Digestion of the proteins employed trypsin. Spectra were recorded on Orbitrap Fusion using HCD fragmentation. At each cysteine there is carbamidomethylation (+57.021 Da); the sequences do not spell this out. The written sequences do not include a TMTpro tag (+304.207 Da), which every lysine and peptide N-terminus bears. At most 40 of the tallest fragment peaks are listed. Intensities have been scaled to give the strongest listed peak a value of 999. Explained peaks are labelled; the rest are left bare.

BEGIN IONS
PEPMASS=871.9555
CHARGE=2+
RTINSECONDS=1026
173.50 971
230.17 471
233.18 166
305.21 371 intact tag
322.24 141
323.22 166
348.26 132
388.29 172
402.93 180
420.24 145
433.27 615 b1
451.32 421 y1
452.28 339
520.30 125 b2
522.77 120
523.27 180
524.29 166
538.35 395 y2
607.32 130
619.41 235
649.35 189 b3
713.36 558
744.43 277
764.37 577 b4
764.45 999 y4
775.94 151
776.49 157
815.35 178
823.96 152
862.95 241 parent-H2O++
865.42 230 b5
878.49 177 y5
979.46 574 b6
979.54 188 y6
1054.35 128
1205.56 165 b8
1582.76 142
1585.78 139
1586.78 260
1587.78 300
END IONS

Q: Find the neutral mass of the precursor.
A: The calculation (m/z − 1.00728) × 2 returns 1741.896 Da.

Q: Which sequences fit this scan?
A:
#1 QSEDTNPESK (confident)

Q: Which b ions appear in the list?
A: b1, b2, b3, b4, b5, b6 and b8.

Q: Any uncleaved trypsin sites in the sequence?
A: Zero missed sites.